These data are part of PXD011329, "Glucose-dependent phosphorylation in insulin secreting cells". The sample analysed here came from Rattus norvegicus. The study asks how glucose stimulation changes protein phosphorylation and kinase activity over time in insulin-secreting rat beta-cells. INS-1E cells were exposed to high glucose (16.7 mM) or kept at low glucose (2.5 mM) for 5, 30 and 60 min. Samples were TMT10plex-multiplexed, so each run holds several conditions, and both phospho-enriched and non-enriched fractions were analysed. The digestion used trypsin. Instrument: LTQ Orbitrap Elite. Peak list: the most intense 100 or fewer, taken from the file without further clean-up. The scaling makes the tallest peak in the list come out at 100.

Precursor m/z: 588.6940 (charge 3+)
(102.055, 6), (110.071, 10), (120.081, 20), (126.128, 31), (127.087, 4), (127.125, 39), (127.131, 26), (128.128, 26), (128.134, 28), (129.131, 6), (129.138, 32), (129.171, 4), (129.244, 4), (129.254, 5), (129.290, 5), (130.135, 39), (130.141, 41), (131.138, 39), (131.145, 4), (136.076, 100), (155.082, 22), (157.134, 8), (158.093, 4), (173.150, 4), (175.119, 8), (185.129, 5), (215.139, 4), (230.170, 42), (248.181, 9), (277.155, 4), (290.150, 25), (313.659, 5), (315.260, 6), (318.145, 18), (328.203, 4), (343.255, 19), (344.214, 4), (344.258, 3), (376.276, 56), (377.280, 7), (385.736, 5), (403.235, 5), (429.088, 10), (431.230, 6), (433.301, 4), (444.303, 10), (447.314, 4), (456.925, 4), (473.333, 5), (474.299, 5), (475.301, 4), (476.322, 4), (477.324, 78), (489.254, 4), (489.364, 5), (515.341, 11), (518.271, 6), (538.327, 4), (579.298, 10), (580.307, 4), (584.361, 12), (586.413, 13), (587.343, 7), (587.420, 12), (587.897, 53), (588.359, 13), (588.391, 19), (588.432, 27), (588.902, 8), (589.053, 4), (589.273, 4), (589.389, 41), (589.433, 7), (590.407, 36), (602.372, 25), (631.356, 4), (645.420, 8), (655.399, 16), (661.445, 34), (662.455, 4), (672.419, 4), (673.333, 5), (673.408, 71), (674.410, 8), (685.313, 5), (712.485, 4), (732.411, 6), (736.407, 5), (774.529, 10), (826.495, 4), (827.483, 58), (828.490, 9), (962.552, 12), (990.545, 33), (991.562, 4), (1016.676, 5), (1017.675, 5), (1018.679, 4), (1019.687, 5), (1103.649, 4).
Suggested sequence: (+229.16)-LTASAPGYLAITK(+229.16)
Certainty: very strong, 99%
Other candidates: none
PTMs: a TMT 6/10/11-plex tag on the N-terminus and a TMT 6/10/11-plex tag on K13 | Bond coverage: 11 of 12
Fragment annotation: 126.128 -> reporter ion | 127.087 -> int. PG-28 | 127.125 -> reporter ion | 127.131 -> reporter ion | 128.128 -> reporter ion | 128.134 -> reporter ion | 129.131 -> reporter ion | 129.138 -> reporter ion | 130.135 -> reporter ion | 130.141 -> reporter ion | 131.138 -> reporter ion | 131.145 -> reporter ion | 136.076 -> immonium Y | 155.082 -> int. PG | 157.134 -> int. LA-28 | 185.129 -> int. LA | 215.139 -> int. IT | 230.170 -> intact tag | 277.155 -> int. YL | 315.260 -> a1 | 318.145 -> int. PGY | 343.255 -> b1 | 344.258 -> b1 isotope | 376.276 -> y1 | 377.280 -> y1 isotope | 431.230 -> int. PGYL | 444.303 -> b2 | 477.324 -> y2 | 515.341 -> b3 | 584.361 -> b4-18 | 590.407 -> y3 | 602.372 -> b4 | 655.399 -> b5-18 | 661.445 -> y4 | 673.408 -> b5 | 674.410 -> b5 isotope | 774.529 -> y5 | 827.483 -> b7 | 828.490 -> b7 isotope | 962.552 -> a8 | 990.545 -> b8